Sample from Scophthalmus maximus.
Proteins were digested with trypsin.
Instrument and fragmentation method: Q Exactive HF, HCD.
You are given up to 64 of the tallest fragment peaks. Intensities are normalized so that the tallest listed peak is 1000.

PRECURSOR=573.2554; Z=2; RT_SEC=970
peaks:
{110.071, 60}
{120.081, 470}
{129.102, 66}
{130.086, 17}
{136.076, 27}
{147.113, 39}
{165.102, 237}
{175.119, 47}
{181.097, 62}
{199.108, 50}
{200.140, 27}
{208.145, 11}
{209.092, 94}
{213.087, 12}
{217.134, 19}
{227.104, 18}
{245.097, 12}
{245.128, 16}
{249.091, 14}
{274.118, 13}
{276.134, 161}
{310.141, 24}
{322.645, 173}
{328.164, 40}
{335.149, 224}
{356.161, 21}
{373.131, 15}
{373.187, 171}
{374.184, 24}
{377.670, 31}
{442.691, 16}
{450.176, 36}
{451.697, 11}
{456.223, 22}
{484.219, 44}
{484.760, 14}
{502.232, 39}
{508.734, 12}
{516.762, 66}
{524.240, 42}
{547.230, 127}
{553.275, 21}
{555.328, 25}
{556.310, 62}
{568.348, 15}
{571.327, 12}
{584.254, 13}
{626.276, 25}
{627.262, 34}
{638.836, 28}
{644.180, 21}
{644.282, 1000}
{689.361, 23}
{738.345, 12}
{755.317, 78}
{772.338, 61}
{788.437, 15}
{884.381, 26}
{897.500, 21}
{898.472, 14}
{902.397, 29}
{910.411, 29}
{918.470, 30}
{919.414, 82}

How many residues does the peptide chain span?
A total of 9 residues.

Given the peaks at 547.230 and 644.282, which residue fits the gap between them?
The gap is 97.052, which matches proline (P), residue mass 97.053.

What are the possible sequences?
EPFQPPDC[Carbamidomethyl]R, probability 0.99

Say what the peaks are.
F immonium	120.081
y1	175.119
a2	199.108
b2-H2O	209.092
int PD	213.087
int PF-CO	217.134
b2	227.104
int PF	245.128
y4^2	274.118
int FQ	276.134
int PPD	310.141
y5^2	322.645
y2	335.149
b3-H2O	356.161
int PFQ	373.187
y6-H2O^2	377.670
y3	450.176
y7-NH3^2	451.697
b4-H2O	484.219
b4	502.232
y8^2	508.734
y4	547.230
y5-H2O	626.276
y5	644.282
y6-NH3	755.317
y6	772.338
y7	919.414

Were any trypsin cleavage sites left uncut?
Zero.

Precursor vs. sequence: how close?
m/z (calc) = 573.2558; error = -0.8 ppm.

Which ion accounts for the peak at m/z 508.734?
The m/z 508.734 peak is y8^2, meaning the last 8 residues (PFQPPDCR), charge 2+.

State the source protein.
trypsin (A0A8D3AIM7), residues 109 to 117; it is shared, with other genes numbering 2.